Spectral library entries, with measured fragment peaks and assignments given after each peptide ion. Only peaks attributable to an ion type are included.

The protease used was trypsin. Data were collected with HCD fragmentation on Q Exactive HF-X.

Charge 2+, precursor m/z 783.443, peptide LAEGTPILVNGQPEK
[
129.104	4 (y1-H2O)
147.115	6 (y1)
157.136	17 (a2)
183.152	7 (internal PI-CO)
185.131	30 (b2)
201.090	8 (internal AE)
211.147	5 (internal PI)
256.132	4 (internal GTP)
258.113	8 (internal AEG)
270.112	8 (internal EGT-H2O)
288.123	7 (internal EGT)
314.175	9 (b3)
324.233	6 (internal PIL)
343.202	5 (a4)
355.203	7 (y3-H2O)
359.162	8 (internal AEGT)
371.196	5 (b4)
373.213	36 (y3)
423.302	3 (internal PILV)
444.250	10 (a5)
454.234	17 (b5-H2O)
472.244	10 (b5)
547.822	21 (y10^2+)
558.297	9 (y5)
589.340	6 (y11-H2O^2+)
617.850	4 (y12-H2O^2+)
664.379	4 (b7-H2O)
672.339	21 (y6)
682.383	4 (b7)
771.410	19 (y7)
774.438	7 (p-H2O^2+)
884.494	24 (y8)
997.579	7 (y9)
1077.611	4 (y10-NH3)
1094.636	100 (y10)
1195.690	5 (y11)
1252.707	10 (y12)
1381.761	4 (y13)
]
Confidence in the match: 0.99

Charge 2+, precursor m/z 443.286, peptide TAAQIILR
[
101.073	18 (immonium Q)
115.088	3 (internal AA-CO)
143.084	4 (internal AA)
145.099	100 (a2)
173.095	76 (b2)
175.122	22 (y1)
199.183	22 (internal II-CO)
200.106	20 (internal AQ)
226.122	5 (b3-H2O)
227.179	15 (internal II)
242.154	2 (internal QI)
244.133	10 (b3)
271.145	4 (internal AAQ)
271.181	5 (y2-NH3)
288.207	11 (y2)
321.724	2 (y5^2+)
348.729	3 (y6-NH3^2+)
372.194	5 (b4)
401.293	29 (y3)
514.378	57 (y4)
625.413	12 (y5-NH3)
642.439	43 (y5)
696.452	6 (y6-NH3)
713.477	95 (y6)
784.515	13 (y7)
]
Confidence in the match: 0.99

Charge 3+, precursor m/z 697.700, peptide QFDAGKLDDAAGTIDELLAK
[
101.073	22 (a1)
120.082	24 (immonium F)
129.104	47 (y1-H2O)
130.088	17 (y1-NH3)
147.115	42 (y1)
186.126	16 (internal GK)
201.126	29 (y2-NH3)
218.153	54 (y2)
229.122	17 (internal LD)
248.143	48 (a2)
259.111	21 (b2-NH3)
276.139	15 (b2)
331.238	39 (y3)
358.165	28 (internal IDE)
373.153	17 (b3-H2O)
374.141	29 (b3-NH3)
429.216	28 (b8-H2O^2+)
444.323	22 (y4)
445.180	30 (b4-NH3)
486.731	19 (b9-H2O^2+)
522.249	17 (b10-H2O^2+)
573.370	27 (y5)
629.308	16 (b6-H2O)
688.397	98 (y6)
691.698	46 (p-H2O^3+)
801.484	58 (y7)
858.414	16 (b8-NH3)
902.532	28 (y8)
908.483	19 (y18^2+)
941.546	15 (y9-H2O)
959.554	100 (y9)
973.440	43 (b9-NH3)
1030.592	40 (y10)
1044.479	23 (b10-NH3)
]
Confidence in the match: 0.99

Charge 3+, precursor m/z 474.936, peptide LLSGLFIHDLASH
[
110.073	41 (immonium H)
120.083	25 (immonium F)
156.079	57 (y1)
199.183	100 (a2)
225.101	9 (y2-H2O)
227.178	26 (b2)
240.137	13 (internal LSG-H2O)
243.112	18 (y2)
258.148	44 (internal LSG)
314.149	7 (y3)
318.185	4 (internal GLF)
340.166	14 (y6^2+)
366.181	7 (internal IHD)
396.707	6 (y7^2+)
405.219	17 (internal SGLF)
427.235	10 (y4)
437.221	8 (internal HDLA)
470.244	15 (y8^2+)
524.253	9 (y5-H2O)
526.788	5 (y9^2+)
542.263	17 (y5)
555.296	7 (y10^2+)
589.806	5 (y11-H2O^2+)
598.815	29 (y11^2+)
655.362	7 (y12^2+)
679.324	37 (y6)
792.409	15 (y7)
939.476	10 (y8)
]
Confidence in the match: 0.99

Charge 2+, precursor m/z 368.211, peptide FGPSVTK
[
120.083	100 (immonium F)
127.089	2 (internal GP-CO)
129.104	10 (y1-H2O)
130.088	4 (y1-NH3)
147.115	7 (y1)
155.084	1 (internal GP)
157.100	1 (internal PS-CO)
167.084	2 (internal PS-H2O)
177.105	15 (a2)
183.116	1 (internal VT-H2O)
185.095	5 (internal PS)
201.127	3 (internal VT)
205.100	14 (b2)
224.107	1 (internal GPS-H2O)
230.154	2 (y2-H2O)
242.117	2 (internal GPS)
248.164	12 (y2)
266.165	31 (y5^2+)
284.165	3 (internal PSV)
294.676	2 (y6^2+)
341.188	1 (internal GPSV)
347.233	5 (y3)
385.214	4 (internal PSVT)
416.258	1 (y4-H2O)
434.267	11 (y4)
513.312	2 (y5-H2O)
531.322	27 (y5)
570.334	3 (y6-H2O)
588.344	38 (y6)
]
Confidence in the match: 0.99